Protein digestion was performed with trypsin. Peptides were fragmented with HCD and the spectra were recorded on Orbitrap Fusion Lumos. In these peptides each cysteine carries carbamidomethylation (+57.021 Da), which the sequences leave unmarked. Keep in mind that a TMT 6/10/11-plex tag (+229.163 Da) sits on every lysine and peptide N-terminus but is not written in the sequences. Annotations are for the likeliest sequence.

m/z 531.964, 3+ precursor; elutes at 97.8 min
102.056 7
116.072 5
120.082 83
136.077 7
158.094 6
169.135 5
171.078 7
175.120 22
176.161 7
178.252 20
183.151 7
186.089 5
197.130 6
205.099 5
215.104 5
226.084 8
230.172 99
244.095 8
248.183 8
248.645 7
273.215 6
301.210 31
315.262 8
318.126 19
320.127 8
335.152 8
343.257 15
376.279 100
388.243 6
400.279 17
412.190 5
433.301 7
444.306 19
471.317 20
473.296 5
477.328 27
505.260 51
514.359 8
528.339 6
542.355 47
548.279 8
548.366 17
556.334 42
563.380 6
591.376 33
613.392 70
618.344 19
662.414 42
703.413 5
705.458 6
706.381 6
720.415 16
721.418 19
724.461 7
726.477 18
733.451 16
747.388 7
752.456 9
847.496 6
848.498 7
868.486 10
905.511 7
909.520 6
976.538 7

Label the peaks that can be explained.
175.120 y1 +R, 335.152 y2 +C, 505.260 y4 +GI, 618.344 y5 +L, 747.388 y6 +E, 343.257 b1 +I, 444.306 b2 +T, 591.376 b3 +F, 662.414 b4 +A, 733.451 b5 +A, 847.496 b6 +N, 976.538 b7 +E, 158.094 y1-NH3, 318.126 y2-NH3, 315.262 a1, 563.380 a3, 705.458 a5, 102.056 E immonium, 120.082 F immonium, 230.172 whole tag, 848.498 b6 M+1

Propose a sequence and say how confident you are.
1. ITFAANELGICR, probability 0.99

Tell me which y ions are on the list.
y1, y2, y4, y5 and y6.